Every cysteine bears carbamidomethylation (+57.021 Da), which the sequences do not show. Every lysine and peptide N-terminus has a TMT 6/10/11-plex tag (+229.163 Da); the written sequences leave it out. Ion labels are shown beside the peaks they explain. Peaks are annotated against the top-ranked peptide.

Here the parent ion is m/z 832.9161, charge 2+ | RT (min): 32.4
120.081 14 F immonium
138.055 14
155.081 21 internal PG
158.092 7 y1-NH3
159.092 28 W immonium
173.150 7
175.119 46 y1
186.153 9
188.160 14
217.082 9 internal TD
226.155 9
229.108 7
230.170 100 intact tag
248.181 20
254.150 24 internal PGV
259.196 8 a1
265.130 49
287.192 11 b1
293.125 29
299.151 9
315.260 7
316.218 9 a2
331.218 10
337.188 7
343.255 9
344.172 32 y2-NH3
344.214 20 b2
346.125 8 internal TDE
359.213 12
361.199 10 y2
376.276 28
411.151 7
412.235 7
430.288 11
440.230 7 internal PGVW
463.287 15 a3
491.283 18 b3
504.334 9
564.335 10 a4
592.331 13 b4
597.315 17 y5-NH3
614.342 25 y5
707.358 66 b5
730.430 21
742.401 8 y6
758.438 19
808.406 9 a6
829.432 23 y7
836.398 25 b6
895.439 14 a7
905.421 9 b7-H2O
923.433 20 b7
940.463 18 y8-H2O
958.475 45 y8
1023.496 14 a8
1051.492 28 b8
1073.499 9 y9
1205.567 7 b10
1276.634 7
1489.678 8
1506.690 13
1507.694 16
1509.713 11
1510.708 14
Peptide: GGFTDESQPGVWR (confidence 99%)
PTMs: only the fixed ones
Theoretical neutral mass: 1663.8157 Da
Precursor mass error: +1.2 ppm
Share of listed intensity explained: 66%
Cleavages seen: 11 of 12
Measured neutral mass: 1663.818 Da
Order taken from the database: P9-G10

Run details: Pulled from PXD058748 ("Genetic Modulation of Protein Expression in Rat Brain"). The sample analysed here came from Rattus norvegicus. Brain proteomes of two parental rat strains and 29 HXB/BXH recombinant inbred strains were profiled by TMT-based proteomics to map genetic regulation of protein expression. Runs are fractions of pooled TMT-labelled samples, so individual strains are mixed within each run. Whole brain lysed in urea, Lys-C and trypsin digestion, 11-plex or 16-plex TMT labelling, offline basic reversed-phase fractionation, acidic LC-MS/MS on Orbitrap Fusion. Sample conditions: material: whole brain. Enzyme used for proteolysis: trypsin. Instrument: Orbitrap Fusion; fragmentation: HCD.